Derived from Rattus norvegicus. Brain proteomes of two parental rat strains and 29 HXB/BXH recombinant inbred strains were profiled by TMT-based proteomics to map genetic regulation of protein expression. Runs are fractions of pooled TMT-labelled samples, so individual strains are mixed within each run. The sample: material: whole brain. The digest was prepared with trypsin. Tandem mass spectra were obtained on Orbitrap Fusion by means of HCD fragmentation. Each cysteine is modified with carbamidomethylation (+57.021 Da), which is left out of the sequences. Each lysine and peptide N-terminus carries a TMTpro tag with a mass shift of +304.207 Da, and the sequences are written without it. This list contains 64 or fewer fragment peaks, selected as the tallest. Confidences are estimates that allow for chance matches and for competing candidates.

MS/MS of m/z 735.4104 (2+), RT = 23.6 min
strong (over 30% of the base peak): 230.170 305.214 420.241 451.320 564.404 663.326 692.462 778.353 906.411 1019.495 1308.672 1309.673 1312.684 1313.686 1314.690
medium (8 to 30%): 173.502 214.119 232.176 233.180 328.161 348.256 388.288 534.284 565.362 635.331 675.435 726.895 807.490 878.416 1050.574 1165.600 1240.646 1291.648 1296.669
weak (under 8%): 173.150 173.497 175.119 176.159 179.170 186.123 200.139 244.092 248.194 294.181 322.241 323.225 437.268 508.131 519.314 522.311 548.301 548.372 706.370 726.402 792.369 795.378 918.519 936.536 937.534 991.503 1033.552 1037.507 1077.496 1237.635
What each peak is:
ion	m/z
y1 +K	451.320
y2 +L	564.404
y3 +Q	692.462
y4 +D	807.490
y5 +E	936.536
y6 +N	1050.574
b1 +D	420.241
b2 +N	534.284
b3 +E	663.326
b4 +D	778.353
b5 +Q	906.411
b6 +L	1019.495
y3-NH3	675.435
y5-H2O	918.519
y6-NH3	1033.552
a3	635.331
a5	878.416
a6	991.503
precursor-H2O^2	726.402
precursor-NH3^2	726.895
internal NE	244.092
whole tag	305.214
y5 M+1	937.534
Proposed sequence: DNEDQLK (98%)
Mods: only the fixed ones; Molecular formula: C50[13C]14H106N12[15N]4O22; Precursor mass error: +3.0 ppm; Matched intensity: 56%; Bond coverage: 6 of 6; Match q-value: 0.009; Observed mass: 1468.806 Da; Order taken from the database: none